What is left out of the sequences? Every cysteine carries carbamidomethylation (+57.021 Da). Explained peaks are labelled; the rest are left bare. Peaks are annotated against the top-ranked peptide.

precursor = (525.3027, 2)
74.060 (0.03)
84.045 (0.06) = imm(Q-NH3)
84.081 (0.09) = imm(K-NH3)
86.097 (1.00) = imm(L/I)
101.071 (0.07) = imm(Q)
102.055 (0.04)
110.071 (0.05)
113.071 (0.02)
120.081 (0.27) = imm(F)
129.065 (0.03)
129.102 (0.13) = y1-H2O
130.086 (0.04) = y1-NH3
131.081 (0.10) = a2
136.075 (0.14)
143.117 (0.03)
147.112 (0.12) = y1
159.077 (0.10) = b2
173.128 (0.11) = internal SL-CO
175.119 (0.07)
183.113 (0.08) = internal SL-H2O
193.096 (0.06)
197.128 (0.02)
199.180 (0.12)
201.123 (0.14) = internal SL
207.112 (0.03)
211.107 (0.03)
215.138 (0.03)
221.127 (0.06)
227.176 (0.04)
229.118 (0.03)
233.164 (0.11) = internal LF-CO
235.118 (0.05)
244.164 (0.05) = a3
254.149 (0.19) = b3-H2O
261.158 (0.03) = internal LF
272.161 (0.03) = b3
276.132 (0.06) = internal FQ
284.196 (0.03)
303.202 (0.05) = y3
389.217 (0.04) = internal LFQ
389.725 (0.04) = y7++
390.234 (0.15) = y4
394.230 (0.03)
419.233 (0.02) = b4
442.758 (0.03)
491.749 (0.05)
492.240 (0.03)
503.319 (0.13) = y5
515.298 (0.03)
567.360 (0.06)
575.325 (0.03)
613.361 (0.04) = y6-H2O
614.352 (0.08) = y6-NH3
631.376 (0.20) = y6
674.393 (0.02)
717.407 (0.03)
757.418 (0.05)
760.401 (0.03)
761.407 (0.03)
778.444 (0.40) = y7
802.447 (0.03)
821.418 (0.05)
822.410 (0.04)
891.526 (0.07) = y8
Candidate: ASLFQISGVK (confident, 99%)
PTMs: none
Theoretical neutral mass: 1048.5917 Da
Precursor mass error: -0.8 ppm
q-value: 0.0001

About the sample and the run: The biological material was derived from Nasonia vitripennis. Digestion was done with trypsin. Mass spectrometer: Q Exactive HF.